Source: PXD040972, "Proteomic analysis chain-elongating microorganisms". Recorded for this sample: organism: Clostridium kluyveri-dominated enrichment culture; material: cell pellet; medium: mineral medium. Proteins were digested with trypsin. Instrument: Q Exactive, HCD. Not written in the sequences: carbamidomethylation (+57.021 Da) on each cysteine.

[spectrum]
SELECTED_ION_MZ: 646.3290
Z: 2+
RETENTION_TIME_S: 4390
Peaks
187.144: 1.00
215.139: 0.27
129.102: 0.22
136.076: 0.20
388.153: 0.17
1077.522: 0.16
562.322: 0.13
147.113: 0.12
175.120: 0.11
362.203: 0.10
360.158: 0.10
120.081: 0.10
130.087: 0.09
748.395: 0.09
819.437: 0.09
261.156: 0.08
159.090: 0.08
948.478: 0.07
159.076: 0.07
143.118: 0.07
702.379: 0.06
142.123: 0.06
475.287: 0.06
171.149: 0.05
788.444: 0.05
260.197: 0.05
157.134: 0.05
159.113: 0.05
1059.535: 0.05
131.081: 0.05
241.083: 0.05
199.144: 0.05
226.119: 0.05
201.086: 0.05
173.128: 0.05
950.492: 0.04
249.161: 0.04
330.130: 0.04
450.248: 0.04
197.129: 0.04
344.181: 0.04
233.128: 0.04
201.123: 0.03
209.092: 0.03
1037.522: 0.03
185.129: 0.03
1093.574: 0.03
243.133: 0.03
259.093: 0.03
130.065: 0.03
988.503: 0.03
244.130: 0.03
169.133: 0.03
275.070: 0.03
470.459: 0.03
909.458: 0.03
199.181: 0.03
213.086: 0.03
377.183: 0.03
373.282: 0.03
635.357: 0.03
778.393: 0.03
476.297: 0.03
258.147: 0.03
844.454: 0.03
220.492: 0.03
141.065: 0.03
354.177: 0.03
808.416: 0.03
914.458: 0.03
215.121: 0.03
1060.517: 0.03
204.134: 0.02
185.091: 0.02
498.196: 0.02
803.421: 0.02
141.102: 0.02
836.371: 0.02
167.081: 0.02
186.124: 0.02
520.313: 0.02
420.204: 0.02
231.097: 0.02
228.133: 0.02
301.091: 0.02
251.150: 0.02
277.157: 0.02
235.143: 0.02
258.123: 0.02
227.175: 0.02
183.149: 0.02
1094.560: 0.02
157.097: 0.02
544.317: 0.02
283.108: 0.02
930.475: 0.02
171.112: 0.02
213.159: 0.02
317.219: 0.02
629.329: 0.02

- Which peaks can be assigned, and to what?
  129.10: y1-H2O+; 130.09: y1-NH3+; 147.11: y1+; 159.09: Imm-W; 173.13: internal SL-CO; 187.14: a2+; 197.13: b2-H2O+; 201.09: internal EA; 201.12: internal SL; 215.14: b2+; 231.10: internal EE-CO; 241.08: internal EE-H2O; 243.13: internal LE; 244.13: y2-NH3+; 258.12: internal AW; 259.09: internal EE; 261.16: y2+; 330.13: internal EEA; 344.18: b3+; 362.20: y3+; 475.29: y4+; 562.32: y5+; 748.40: y6+; 819.44: y7+; 948.48: y8+; 1077.52: y9+

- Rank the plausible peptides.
  TLEEAWSLTNK 0.99